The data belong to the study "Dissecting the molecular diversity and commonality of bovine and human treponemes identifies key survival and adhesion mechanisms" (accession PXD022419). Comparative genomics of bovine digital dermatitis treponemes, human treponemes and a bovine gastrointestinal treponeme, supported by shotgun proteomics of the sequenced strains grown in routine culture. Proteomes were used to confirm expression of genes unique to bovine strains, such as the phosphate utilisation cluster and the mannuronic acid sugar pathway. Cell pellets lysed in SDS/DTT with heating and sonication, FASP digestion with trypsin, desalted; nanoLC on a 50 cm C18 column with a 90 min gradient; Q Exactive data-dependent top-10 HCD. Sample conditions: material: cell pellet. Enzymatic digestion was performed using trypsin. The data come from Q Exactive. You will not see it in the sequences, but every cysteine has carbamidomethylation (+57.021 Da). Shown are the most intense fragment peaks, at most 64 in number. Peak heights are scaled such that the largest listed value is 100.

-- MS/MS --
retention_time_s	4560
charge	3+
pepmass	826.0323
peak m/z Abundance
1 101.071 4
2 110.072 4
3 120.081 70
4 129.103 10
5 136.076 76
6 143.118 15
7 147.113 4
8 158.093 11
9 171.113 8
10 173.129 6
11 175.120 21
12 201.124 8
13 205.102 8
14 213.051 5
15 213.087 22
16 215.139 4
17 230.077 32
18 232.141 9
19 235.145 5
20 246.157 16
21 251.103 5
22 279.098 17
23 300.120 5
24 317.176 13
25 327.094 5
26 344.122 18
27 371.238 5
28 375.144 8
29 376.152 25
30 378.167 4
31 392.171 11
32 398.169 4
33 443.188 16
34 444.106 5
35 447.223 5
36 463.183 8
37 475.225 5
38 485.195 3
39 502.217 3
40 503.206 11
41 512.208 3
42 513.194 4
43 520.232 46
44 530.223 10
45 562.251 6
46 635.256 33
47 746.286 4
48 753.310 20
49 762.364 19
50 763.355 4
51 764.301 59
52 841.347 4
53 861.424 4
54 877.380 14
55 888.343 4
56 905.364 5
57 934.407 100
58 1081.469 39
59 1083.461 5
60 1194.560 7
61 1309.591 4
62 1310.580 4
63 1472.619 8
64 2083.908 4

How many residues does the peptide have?
21 residues in total.

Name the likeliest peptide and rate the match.
NDNVSPDYVYDLFGIEDQCGR
Estimated confidence: 0.99

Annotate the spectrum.
  101.071 imm. Q
  120.081 imm. F
  136.076 imm. Y
  143.118 internal GI-CO
  158.093 y1-NH3
  171.113 internal GI
  175.120 y1
  213.051 b2-NH3
  213.087 internal PD
  230.077 b2
  232.141 y2
  251.103 internal DY-CO
  279.098 internal DY
  300.120 internal SPD
  327.094 b3-NH3
  344.122 b3
  375.144 y3-NH3
  376.152 internal PDY
  378.167 internal DYV
  392.171 y3
  443.188 b4
  447.223 internal FGIE
  463.183 internal SPDY
  502.217 y4-H2O
  503.206 y4-NH3
  512.208 b5-H2O
  513.194 b5-NH3
  520.232 y4
  530.223 b5
  635.256 y5
  746.286 y6-H2O
  753.310 internal PDYVYD
  764.301 y6
  877.380 y7
  888.343 b8-NH3
  905.364 b8
  934.407 y8
  1081.469 y9
  1194.560 y10
  1309.591 y11